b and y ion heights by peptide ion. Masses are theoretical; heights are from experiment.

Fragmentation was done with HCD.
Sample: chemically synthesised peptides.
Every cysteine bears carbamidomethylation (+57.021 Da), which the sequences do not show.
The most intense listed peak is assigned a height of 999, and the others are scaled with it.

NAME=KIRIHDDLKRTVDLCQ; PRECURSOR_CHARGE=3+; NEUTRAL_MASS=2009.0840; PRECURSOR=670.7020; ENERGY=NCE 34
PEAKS
- 147.076	432 y1
- 307.107	180 y2
- 324.719	32 b5^2
- 382.232	24 b6^2
- 398.287	38 b3
- 439.746	55 b7^2
- 496.288	23 b8^2
- 511.371	12 b4
- 624.324	18 y10^2
- 638.386	17 b10^2
- 648.430	27 b5
- 738.444	39 b12^2
- 763.457	151 b6
- 795.957	999 b13^2
- 852.499	256 b14^2
- 878.484	224 b7
- 932.515	67 b15^2
$$$$

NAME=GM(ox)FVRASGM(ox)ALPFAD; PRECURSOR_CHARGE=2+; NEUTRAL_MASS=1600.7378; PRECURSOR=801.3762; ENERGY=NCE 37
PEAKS
- 134.045	75 y1
- 205.064	180 b2
- 205.082	191 y2
- 352.150	346 y3
- 383.189	23 b7^2
- 411.700	65 b8^2
- 449.203	999 y4
- 485.218	204 b9^2
- 520.736	71 b10^2
- 562.287	60 y5
- 607.302	97 b5
- 678.339	53 b6
- 765.371	210 b7
- 822.393	186 b8
- 969.428	158 b9
- 1040.465	446 b10
- 1153.549	347 b11
$$$$